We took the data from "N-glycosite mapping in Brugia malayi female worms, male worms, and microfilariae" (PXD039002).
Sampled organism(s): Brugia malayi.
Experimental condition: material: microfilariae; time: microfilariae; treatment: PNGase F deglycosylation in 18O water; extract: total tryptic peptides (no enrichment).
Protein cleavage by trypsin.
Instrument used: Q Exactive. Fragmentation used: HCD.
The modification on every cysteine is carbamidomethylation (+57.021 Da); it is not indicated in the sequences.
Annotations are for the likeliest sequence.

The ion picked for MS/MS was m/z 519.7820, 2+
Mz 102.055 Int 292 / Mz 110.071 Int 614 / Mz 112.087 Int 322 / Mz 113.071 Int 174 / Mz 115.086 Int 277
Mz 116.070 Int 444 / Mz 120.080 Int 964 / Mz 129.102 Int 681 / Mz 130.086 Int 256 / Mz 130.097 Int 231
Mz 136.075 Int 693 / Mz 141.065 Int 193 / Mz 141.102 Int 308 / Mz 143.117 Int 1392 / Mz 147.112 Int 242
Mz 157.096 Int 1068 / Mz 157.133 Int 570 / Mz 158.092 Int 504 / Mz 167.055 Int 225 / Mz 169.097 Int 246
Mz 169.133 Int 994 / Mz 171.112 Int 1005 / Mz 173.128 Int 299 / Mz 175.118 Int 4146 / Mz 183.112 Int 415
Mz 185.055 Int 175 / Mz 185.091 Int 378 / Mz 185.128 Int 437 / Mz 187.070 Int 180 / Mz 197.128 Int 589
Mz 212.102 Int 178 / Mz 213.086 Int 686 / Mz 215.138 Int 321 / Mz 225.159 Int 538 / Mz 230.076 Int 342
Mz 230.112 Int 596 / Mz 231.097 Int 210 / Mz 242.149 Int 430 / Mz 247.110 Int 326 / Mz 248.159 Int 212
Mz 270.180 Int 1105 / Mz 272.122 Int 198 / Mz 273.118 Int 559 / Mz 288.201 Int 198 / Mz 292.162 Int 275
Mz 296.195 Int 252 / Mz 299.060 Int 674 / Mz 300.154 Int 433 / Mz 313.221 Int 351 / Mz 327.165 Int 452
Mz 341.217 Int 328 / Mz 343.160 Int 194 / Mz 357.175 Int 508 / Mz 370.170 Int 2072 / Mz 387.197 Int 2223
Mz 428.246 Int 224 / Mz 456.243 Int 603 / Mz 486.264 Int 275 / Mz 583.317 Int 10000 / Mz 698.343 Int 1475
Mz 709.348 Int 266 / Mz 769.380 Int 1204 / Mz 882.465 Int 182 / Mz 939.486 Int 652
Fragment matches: 175.118 = y1, 387.197 = y3, 486.264 = y4, 583.317 = y5, 292.162 = y5^2, 698.343 = y6, 769.380 = y7, 882.465 = y8, 939.486 = y9, 157.096 = b2, 270.180 = b3, 341.217 = b4, 456.243 = b5, 158.092 = y1-NH3, 273.118 = y2-NH3, 370.170 = y3-NH3, 129.102 = a2, 313.221 = a4, 428.246 = a5, 143.117 = internal GL-CO, 157.133 = internal LA-CO, 169.133 = internal PV-CO, 171.112 = internal GL, 185.091 = internal DP-CO, 185.128 = internal LA, 187.070 = internal AD, 197.128 = internal PV, 213.086 = internal DP, 242.149 = internal GLA, 300.154 = internal LAD, 357.175 = internal GLAD, 112.087 = R-NH3 immonium
Likeliest peptide: VGLADPVPDR
Assignment confidence: 99%
Mods: none | Chemical formula: C45H75N13O15 | Precursor error: -1.1 ppm | Bond coverage: 8 of 9 | Residues whose order the peaks leave open: P8-D9